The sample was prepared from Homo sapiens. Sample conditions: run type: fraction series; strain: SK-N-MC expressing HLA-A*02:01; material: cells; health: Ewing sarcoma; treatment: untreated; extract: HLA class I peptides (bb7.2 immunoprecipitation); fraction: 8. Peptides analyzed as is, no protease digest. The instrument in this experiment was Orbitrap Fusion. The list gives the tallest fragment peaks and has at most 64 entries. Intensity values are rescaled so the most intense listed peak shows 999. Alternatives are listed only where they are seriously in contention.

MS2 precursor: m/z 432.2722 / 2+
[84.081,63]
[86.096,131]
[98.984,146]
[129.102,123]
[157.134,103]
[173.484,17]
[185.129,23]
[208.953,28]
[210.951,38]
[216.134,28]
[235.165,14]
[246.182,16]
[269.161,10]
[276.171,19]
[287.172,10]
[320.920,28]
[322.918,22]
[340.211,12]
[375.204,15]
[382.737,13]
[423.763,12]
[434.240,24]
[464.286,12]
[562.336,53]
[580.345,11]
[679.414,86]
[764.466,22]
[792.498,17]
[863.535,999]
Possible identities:
#1 ALSKAFKV, probability 0.99
PTMs: none | Molecular formula: C41H70N10O10 | Matched intensity: 70% | Source protein: Hypoxia up-regulated protein 1 (HYOU1, Q9Y4L1) | Location: 425-432 | Protein's organism: Homo sapiens | Stretches of unproven order: S3-K4, A5-F6, K7-V8
Ions assigned: parent (863.535), imm. L/I (86.096), a2 (157.134), y6 (679.414), imm. K-17 (84.081), b2 (185.129), y7 (792.498), y2 (246.182), y4 (464.286), y6^2 (340.211)